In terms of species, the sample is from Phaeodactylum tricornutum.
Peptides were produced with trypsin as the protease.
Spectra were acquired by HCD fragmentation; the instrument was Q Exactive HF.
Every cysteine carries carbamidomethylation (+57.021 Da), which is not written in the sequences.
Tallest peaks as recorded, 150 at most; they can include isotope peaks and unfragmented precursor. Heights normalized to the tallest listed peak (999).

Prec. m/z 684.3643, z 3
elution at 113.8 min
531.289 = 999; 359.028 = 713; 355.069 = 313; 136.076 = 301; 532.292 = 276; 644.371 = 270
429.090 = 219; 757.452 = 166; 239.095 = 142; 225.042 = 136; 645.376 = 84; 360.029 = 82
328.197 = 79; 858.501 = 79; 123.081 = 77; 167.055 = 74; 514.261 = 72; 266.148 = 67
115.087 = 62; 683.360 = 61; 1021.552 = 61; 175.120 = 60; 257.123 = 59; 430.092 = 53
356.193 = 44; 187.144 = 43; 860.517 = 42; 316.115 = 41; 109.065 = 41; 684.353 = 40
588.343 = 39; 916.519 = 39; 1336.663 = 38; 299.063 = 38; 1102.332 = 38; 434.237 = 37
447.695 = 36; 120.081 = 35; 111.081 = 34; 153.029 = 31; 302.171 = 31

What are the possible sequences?
AAGGVLFVDEAYTLLPSTAR, secure, 99%

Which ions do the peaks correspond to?
a2+ at 115.087; Imm-F at 120.081; Imm-Y at 136.076; y1+ at 175.120; b4+ at 257.123; y5++ at 266.148; int DEA at 316.115; a5+ at 328.197; b5+ at 356.193; y4+ at 434.237; y5-NH3+ at 514.261; y5+ at 531.289; y5+ 13C at 532.292; y6+ at 644.371; y6+ 13C at 645.376; y7+ at 757.452; y8+ at 858.501; y9+ at 1021.552; y12+ at 1336.663

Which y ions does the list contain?
y1, y4, y5, y6, y7, y8, y9 and y12.

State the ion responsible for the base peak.
m/z 531.289 corresponds to y5+, i.e. the last 5 residues (PSTAR), charge 1+.

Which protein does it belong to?
AAA+ ATPase domain-containing protein (PTTT1_LOCUS62, A0A8J9X0E9), residues 180 to 199.

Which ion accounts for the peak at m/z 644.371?
m/z: 644.371 | Ion: y6+ | Description: the last 6 residues (LPSTAR), charge 1+